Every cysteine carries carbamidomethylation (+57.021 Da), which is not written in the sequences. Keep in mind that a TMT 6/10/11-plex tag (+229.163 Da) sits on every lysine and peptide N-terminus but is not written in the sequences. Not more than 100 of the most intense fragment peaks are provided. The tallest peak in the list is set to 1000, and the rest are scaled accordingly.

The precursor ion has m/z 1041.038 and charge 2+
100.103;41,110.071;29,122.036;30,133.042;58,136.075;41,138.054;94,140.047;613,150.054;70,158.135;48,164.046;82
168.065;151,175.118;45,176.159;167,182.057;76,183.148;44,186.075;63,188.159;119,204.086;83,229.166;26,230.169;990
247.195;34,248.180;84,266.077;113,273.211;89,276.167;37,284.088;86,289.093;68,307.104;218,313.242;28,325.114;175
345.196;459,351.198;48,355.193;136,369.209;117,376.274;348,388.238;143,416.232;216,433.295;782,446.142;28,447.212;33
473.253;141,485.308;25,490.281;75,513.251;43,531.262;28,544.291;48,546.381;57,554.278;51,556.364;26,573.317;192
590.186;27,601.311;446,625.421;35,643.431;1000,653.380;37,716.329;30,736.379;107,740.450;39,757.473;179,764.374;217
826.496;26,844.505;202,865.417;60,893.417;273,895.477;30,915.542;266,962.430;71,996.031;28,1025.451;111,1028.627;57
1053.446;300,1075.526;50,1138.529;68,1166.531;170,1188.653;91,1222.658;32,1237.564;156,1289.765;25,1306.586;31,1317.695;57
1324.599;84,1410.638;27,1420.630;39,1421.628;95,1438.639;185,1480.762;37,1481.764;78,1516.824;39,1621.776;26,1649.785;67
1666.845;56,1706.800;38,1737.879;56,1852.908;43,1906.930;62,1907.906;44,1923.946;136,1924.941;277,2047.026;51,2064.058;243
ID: DAGQYECIASNPIGK - 0.99
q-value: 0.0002
Residues whose order the peaks leave open: none
Assigned peaks:
133.04 → imm C(cam)
136.08 → imm Y
230.17 → whole tag
345.20 → b1
376.27 → y1
388.24 → a2
416.23 → b2
433.30 → y2
473.25 → b3
546.38 → y3
573.32 → a4
601.31 → b4
625.42 → y4-H2O
643.43 → y4
736.38 → a5
740.45 → y5-NH3
757.47 → y5
764.37 → b5
826.50 → y6-H2O
844.51 → y6
865.42 → a6
893.42 → b6
915.54 → y7
1025.45 → a7
1028.63 → y8
1053.45 → b7
1138.53 → a8
1166.53 → b8
1188.65 → y9
1237.56 → b9
1306.59 → b10-H2O
1317.70 → y10
1324.60 → b10
1410.64 → a11
1420.63 → b11-H2O
1438.64 → b11
1480.76 → y11

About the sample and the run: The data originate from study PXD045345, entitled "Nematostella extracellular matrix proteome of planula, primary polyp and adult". The sample under study is from Nematostella vectensis. Conditions of this sample: material: decellularized mesoglea (extracellular matrix). Protease used: trypsin. Analysis was carried out on Q Exactive.